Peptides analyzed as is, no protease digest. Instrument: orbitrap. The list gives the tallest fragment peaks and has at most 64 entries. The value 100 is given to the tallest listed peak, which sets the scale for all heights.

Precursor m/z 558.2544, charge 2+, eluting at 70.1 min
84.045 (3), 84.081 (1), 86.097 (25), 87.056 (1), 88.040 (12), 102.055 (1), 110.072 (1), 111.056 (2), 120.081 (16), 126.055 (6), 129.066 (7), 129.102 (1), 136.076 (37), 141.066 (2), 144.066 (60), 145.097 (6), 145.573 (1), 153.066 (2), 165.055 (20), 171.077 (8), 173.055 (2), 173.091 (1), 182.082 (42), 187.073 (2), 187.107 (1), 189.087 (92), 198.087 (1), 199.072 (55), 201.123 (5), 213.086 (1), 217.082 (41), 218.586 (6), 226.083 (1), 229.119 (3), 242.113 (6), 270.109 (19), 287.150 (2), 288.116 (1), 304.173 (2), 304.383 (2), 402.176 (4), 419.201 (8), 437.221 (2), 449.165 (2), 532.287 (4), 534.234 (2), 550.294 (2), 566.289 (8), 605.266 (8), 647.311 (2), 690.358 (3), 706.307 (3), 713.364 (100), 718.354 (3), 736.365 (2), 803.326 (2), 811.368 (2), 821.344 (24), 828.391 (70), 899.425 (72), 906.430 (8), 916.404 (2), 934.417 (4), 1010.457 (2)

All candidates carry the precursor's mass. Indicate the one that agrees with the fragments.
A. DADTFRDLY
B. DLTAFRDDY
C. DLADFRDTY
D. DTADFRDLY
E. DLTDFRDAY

Selected: D, DTADFRDLY.

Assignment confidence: firm, 99%
Matched peaks:
y(1)	182.08
y(4)	566.29
y(5)	713.36
y(6)	828.39
y(7)	899.43
b(2)	217.08
b(3)	288.12
b(6)	706.31
b(7)	821.34
b(8)	934.42
y(6)-NH3	811.37
b(2)-H2O	199.07
b(3)-H2O	270.11
b(7)-H2O	803.33
b(7)-H2O 2+	402.18
b(8)-H2O	916.40
a(1)	88.04
a(2)	189.09
a(8)	906.43
internal-TA-CO	145.10
internal-TA	173.09
internal-AD	187.07
internal-DL-CO	201.12
internal-DL	229.12
internal-DFR	419.20
internal-FRDL	532.29
internal-DFRD	534.23
imm(L/I)	86.10
imm(F)	120.08
imm(Y)	136.08